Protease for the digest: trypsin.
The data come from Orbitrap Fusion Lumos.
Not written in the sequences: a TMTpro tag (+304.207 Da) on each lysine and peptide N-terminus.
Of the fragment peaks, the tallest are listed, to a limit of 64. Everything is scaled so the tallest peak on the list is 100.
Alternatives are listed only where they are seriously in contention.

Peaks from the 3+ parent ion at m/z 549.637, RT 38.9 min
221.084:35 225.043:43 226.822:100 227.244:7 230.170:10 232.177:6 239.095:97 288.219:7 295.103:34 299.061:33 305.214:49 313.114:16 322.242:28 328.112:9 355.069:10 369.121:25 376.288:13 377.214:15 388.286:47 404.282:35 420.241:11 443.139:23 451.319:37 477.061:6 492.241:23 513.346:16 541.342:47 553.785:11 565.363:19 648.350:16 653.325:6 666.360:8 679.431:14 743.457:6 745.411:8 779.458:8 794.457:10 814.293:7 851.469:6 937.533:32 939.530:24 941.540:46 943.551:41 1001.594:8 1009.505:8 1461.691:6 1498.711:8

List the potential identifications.
VHPN[+0.9840]DDVNK (very strong, 98%)

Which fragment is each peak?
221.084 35 none
225.043 43 none
226.822 100 none
227.244 7 none
230.170 10 none
232.177 6 none
239.095 97 none
288.219 7 none
295.103 34 none
299.061 33 none
305.214 49 intact tag
313.114 16 none
322.242 28 none
328.112 9 int PN[+0.9840]D
355.069 10 none
369.121 25 none
376.288 13 a1
377.214 15 b4++
388.286 47 none
404.282 35 b1
420.241 11 none
443.139 23 int PN[+0.9840]DD
451.319 37 y1
477.061 6 none
492.241 23 b6++
513.346 16 a2
541.342 47 b2
553.785 11 y7++
565.363 19 y2
648.350 16 none
653.325 6 none
666.360 8 none
679.431 14 none
743.457 6 none
745.411 8 none
779.458 8 y4
794.457 10 none
814.293 7 none
851.469 6 none
937.533 32 none
939.530 24 none
941.540 46 none
943.551 41 none
1001.594 8 none
1009.505 8 y6
1461.691 6 none
1498.711 8 none

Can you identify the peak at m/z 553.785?
m/z 553.785, ion y7++, the last 7 residues (PNDDVNK), charge 2+.

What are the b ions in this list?
b1, b2, b4 and b6.